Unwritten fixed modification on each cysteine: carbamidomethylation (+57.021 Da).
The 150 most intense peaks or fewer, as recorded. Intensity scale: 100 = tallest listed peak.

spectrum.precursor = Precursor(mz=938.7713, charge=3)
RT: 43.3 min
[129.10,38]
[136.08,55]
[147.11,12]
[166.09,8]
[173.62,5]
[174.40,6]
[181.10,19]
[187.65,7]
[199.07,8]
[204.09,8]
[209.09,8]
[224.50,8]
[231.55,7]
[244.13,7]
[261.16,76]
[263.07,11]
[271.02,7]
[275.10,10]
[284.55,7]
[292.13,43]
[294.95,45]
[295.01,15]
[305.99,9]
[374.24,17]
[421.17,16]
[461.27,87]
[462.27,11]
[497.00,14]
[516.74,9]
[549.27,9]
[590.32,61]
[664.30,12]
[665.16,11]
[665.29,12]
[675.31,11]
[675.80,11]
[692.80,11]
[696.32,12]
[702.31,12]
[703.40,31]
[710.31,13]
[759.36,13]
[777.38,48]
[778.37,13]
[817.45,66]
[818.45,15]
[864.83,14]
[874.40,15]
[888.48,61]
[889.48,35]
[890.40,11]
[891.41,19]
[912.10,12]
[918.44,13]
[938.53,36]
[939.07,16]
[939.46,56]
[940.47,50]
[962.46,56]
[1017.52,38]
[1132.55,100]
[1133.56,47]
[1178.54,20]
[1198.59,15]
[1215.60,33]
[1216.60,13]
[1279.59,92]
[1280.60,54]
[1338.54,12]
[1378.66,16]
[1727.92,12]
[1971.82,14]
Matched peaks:
  1132.55 y(10)
  1279.59 y(11)
  461.27 y(4)
  261.16 y(2)
  817.45 y(7)
  590.32 y(5)
  888.48 y(8)
  962.46 b(8)
  136.08 Y immonium
  1280.60 y(11) isotope
  777.38 b(6)
  1133.56 y(10) isotope
  292.13 b(2)
  1017.52 y(9)
  129.10 y(1)-H2O
  889.48 y(8) isotope
  703.40 y(6)
  1178.54 b(10)
  374.24 y(3)
  421.17 b(3)
  1378.66 y(12)
  818.45 y(7) isotope
  874.40 b(7)-NH3
  710.31 b(13)-NH3++
  664.30 b(5)
  147.11 y(1)
  263.07 internal-M(ox)D
  462.27 y(4) isotope
  275.10 b(2)-NH3
  549.27 b(4)
  516.74 b(9)-NH3++
  244.13 y(2)-NH3
First choice: YQEKDINASENGSVM(ox)DEANLESLNK [high, 99%]
Modified residues: oxidation on M15
Formula: C115H184N32O48S
Precursor mass error: +9.2 ppm
Organism: Homo sapiens

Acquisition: Sample organism: Homo sapiens. The peptides come from proteins digested with trypsin. Peptides were fragmented with HCD.